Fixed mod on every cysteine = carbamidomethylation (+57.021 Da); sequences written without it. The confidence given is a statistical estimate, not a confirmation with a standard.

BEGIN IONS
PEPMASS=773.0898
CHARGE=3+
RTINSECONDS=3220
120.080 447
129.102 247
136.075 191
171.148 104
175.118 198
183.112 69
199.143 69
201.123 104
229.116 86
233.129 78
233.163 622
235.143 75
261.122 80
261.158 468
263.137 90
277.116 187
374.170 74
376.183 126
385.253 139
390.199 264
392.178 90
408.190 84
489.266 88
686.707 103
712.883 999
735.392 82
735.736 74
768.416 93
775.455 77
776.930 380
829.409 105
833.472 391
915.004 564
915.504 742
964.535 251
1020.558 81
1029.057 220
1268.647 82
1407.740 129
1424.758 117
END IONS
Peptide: LFEVYLKPYFLEAYRPIR
Assignment confidence: firm, 99%
Chemical formula: C115H169N25O26; Precursor mass error: -8.4 ppm; Matched intensity: 89%; Cleavages seen: 10 of 17; Source protein: Transitional endoplasmic reticulum ATPase (VCP, P55072); Taxon: Homo sapiens; Observed mass: 2316.248 Da
Assigned peaks: {"Imm-F": 120.080, "Imm-Y": 136.075, "y1": 175.118, "internal EV-CO": 201.123, "internal EV": 229.116, "internal PY-CO": 233.129, "a2": 233.163, "internal VY-CO": 235.143, "internal PY": 261.122, "b2": 261.158, "internal VY": 263.137, "internal FE": 277.116, "internal EVY-H2O": 374.170, "internal FEV": 376.183, "y3": 385.253, "b3": 390.199, "internal EVY": 392.178, "internal PYF": 408.190, "b4": 489.266, "y11²⁺": 712.883, "y17³⁺": 735.392, "y12-NH3²⁺": 768.416, "y6": 775.455, "y12²⁺": 776.930, "y13²⁺": 833.472, "y14²⁺": 915.004, "y14²⁺ M+1": 915.504, "y15²⁺": 964.535, "y16²⁺": 1029.057, "y11-NH3": 1407.740, "y11": 1424.758}

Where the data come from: Sample species: Homo sapiens. Fragmentation was carried out by HCD.